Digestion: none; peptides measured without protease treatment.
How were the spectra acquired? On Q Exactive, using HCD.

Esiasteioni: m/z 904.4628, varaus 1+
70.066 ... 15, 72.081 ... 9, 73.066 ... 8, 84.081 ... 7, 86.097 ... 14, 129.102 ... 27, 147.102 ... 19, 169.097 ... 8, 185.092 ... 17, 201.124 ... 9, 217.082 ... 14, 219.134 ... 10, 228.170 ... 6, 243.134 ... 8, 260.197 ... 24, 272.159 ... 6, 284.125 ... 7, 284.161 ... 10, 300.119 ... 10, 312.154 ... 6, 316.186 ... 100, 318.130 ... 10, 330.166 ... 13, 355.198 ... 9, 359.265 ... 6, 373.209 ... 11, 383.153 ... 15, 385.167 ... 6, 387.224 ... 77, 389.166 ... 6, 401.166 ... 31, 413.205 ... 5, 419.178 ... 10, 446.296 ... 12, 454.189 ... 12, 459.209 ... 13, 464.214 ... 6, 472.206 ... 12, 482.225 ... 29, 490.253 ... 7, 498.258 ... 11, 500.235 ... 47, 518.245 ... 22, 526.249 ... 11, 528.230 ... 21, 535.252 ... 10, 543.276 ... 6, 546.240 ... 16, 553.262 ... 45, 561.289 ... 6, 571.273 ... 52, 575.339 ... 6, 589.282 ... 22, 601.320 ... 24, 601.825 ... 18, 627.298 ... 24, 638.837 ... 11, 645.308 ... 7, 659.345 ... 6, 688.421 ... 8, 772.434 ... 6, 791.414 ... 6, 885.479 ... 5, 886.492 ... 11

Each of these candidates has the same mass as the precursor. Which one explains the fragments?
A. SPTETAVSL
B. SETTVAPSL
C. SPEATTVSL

B (SETTVAPSL). b and y ions matched: 2 for A, 8 for B and 3 for C.

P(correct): 99%
Marked peaks:
m/z 70.066: P immonium
m/z 72.081: V immonium
m/z 86.097: L/I immonium
m/z 169.097: int AP
m/z 185.092: int PS
m/z 201.124: y2-H2O
m/z 217.082: b2
m/z 219.134: y2
m/z 272.159: int TVA
m/z 316.186: y3
m/z 318.130: b3
m/z 355.198: int VAPS
m/z 373.209: int TTVA
m/z 387.224: y4
m/z 401.166: b4-H2O
m/z 419.178: b4
m/z 490.253: a5
m/z 500.235: b5-H2O
m/z 518.245: b5
m/z 561.289: a6
m/z 571.273: b6-H2O
m/z 589.282: b6